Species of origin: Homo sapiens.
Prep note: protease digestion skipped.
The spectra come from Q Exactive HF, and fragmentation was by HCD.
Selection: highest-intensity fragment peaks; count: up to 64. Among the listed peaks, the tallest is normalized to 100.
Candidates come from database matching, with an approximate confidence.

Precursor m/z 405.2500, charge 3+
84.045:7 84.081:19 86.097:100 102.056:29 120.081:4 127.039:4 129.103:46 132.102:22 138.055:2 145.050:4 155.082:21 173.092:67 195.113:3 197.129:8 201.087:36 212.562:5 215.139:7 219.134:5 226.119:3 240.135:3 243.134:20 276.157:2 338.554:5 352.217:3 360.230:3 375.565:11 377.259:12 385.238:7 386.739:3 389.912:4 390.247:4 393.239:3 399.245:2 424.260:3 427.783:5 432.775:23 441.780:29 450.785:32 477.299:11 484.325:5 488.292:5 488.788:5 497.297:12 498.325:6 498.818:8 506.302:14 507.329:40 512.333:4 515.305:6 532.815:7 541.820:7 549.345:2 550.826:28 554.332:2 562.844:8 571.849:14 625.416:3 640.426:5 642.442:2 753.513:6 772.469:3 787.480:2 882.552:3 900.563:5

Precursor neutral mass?
First m/z − 1.00728, then × 3: 1212.728 Da.

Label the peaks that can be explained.
y1 at 132.102, y6 at 772.469, y6++ at 386.739, y7 at 900.563, y7++ at 450.785, y8++ at 507.329, y8+++ at 338.554, y9++ at 571.849, b2 at 201.087, b8++ at 477.299, b9++ at 541.820, y2-H2O at 243.134, y7-H2O at 882.552, y7-H2O++ at 441.780, y8-H2O++ at 498.325, y8-NH3++ at 498.818, y9-H2O++ at 562.844, b4-H2O at 424.260, b9-H2O++ at 532.815, a2 at 173.092, precursor-H2O+++ at 399.245, internal KRIN at 512.333, imm(E-H2O) at 84.045, imm(K-NH3) at 84.081, imm(L/I) at 86.097, imm(E) at 102.056

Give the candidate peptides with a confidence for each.
AEIKRINKEL (prob. 0.99)